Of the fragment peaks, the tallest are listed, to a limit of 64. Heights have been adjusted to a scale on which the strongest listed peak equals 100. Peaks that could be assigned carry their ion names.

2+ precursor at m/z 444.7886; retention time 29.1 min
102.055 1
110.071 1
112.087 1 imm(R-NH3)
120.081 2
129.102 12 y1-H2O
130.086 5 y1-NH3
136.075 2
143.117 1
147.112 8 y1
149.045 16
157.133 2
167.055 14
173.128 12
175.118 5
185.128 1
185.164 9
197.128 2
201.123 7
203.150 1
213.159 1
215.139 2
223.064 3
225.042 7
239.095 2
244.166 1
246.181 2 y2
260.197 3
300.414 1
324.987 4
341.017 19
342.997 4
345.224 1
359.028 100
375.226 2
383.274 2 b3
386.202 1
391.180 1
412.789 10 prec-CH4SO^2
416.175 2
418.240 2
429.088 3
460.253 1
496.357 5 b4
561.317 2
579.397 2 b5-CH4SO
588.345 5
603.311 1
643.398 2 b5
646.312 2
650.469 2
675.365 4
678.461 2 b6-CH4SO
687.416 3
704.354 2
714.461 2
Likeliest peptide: RILLM[Oxidation]VK
Conf.: 0.90
PTMs: oxidation on M5 | Theoretical neutral mass: 887.5626 Da | Precursor error: +0.0 ppm | Neutral mass: 887.563 Da | Stretches of unproven order: R1-L3

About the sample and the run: Digestion: trypsin. The instrument used was Q Exactive HF.